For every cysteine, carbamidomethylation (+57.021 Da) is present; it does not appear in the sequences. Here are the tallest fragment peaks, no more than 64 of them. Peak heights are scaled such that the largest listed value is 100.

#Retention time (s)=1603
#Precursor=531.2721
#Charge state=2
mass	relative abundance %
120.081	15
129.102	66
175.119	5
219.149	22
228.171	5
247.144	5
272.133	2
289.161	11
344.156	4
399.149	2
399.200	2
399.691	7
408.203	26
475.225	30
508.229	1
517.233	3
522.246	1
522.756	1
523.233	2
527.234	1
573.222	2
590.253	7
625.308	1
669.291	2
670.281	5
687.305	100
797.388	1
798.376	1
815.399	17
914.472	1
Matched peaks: 120.081 [imm(F)], 175.119 [y1+], 219.149 [a2+], 228.171 [int(VK)], 247.144 [b2+], 272.133 [y2-NH3+], 289.161 [y2+], 344.156 [y6++], 399.149 [int(PDGE)], 399.200 [y7-H2O++], 399.691 [y7-NH3++], 408.203 [y7++], 475.225 [y4+], 522.756 [precursor-NH3++], 573.222 [y5-NH3+], 590.253 [y5+], 669.291 [y6-H2O+], 670.281 [y6-NH3+], 687.305 [y6+], 797.388 [y7-H2O+], 798.376 [y7-NH3+], 815.399 [y7+], 914.472 [y8+]
ID: FVKPDGENR (near certain, 99%)
PTMs: none; Chemical formula: C46H72N14O15; Monoisotopic mass: 1060.5302 Da; Mass error: -0.5 ppm; Precursor neutral mass: 1060.530 Da; Order not fixed by the main ion series: G6-E7

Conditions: The sample material stems from Homo sapiens. The technique used to fragment the peptides was HCD.